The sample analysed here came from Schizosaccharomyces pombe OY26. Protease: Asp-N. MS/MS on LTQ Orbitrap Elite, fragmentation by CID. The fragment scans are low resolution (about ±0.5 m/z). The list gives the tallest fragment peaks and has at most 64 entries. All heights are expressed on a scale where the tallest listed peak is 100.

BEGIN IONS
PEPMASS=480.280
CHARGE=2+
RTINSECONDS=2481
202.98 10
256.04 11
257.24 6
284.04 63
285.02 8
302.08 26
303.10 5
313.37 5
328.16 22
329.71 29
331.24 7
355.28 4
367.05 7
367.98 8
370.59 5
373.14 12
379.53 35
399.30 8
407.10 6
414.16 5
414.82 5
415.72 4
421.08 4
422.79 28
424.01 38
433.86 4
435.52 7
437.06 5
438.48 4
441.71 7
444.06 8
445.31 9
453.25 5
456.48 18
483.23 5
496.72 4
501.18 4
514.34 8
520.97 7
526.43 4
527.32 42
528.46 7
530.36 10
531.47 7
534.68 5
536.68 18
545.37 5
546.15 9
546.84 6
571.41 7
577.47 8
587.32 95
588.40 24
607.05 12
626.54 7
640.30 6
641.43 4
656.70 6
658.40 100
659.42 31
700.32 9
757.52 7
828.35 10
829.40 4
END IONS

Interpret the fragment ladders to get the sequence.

With a charge of 2+, the precursor at m/z 480.280 amounts to 958.545 Da as a neutral molecule.

y series from the C-terminal end, starting value H2O + H+ (19.018):
y? 331.24: +312.22 = possibly R + R
y? 530.36: +199.12 = a mass that would fit A + K/Q
y? 587.32: +56.96 = G
y? 658.40: +71.08 = A
y? 757.52: +99.12 = V
The last y ion falls 202.03 short of MH+, which corresponds to a mass that would fit A + M, or D + S, or T + T

b series, N-terminal end first, starting from the mass of a proton (1.007):
b2 202.98: +201.97 = a mass that would fit A + M, or D + S, or T + T
b3 302.08: +99.10 = V
b4 373.14: +71.06 = A
b? 501.18: +128.04 = a mass that would fit K/Q, or A + G
b? 700.32: +199.14 = a mass that would fit A + K/Q
b? 828.35: +128.03 = K/Q
Delta (MH+ - H2O - last b): 113.19 = L/I

Joining the ladders at b 501.18 and y 530.36: 70.98 = A
Joining the ladders at b 501.18 and y 331.24: 128.14 = K/Q
Joining the ladders at b 700.32 and y 331.24: 71.00 = A

Sequence with mass gaps: {201.97}VAGA(K/Q)A(K/Q)L. Each L may be isoleucine.

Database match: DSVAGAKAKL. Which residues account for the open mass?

201.97 = DS (calculated 202.059)
The peptide's calculated mass is 958.545 Da.

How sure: 0.99
Matched peaks:
| m/z | ion |
|---|---|
| 202.98 | b2 |
| 284.04 | b3-H2O |
| 302.08 | b3 |
| 329.71 | y7(2+) |
| 331.24 | y3 |
| 373.14 | b4 |
| 379.53 | y8(2+) |
| 422.79 | y9(2+) |
| 483.23 | b6-H2O |
| 501.18 | b6 |
| 530.36 | y5 |
| 587.32 | y6 |
| 588.40 | y6 M+1 |
| 658.40 | y7 |
| 659.42 | y7 M+1 |
| 700.32 | b8 |
| 757.52 | y8 |
| 828.35 | b9 |
| 829.40 | b9 M+1 |